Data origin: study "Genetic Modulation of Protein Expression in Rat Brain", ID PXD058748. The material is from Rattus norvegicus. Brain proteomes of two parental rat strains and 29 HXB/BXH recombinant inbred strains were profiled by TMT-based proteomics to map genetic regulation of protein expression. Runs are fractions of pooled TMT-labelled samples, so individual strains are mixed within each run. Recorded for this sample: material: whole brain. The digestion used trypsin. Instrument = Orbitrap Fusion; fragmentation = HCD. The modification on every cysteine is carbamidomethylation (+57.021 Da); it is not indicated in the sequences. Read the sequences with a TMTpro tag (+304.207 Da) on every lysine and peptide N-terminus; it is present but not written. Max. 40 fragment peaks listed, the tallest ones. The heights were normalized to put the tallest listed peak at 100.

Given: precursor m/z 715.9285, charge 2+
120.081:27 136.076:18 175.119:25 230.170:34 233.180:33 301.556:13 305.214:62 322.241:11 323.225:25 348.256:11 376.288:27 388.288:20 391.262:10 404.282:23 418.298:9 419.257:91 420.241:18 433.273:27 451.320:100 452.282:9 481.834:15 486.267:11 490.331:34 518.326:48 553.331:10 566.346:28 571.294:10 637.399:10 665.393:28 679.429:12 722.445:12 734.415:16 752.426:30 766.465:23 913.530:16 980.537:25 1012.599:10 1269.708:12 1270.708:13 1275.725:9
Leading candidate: NVFSIDK
Reliability: confident
PTMs: only the fixed ones
Precursor mass error: -0.1 ppm
Bonds covered: 6 of 6
Protein match: Cadherin-15 (Cdh15, Q75NI5)
Residues: 92-98
Observed mass: 1429.842 Da
Explained peaks:
120.081 27 immonium F
136.076 18 ?
175.119 25 ?
230.170 34 ?
233.180 33 ?
301.556 13 ?
305.214 62 cleaved tag
322.241 11 ?
323.225 25 ?
348.256 11 ?
376.288 27 ?
388.288 20 ?
391.262 10 a1
404.282 23 ?
418.298 9 ?
419.257 91 b1
420.241 18 ?
433.273 27 ?
451.320 100 y1
452.282 9 ?
481.834 15 ?
486.267 11 ?
490.331 34 a2
518.326 48 b2
553.331 10 ?
566.346 28 y2
571.294 10 ?
637.399 10 a3
665.393 28 b3
679.429 12 y3
722.445 12 ?
734.415 16 b4-H2O
752.426 30 b4
766.465 23 y4
913.530 16 y5
980.537 25 b6
1012.599 10 y6
1269.708 12 ?
1270.708 13 ?
1275.725 9 ?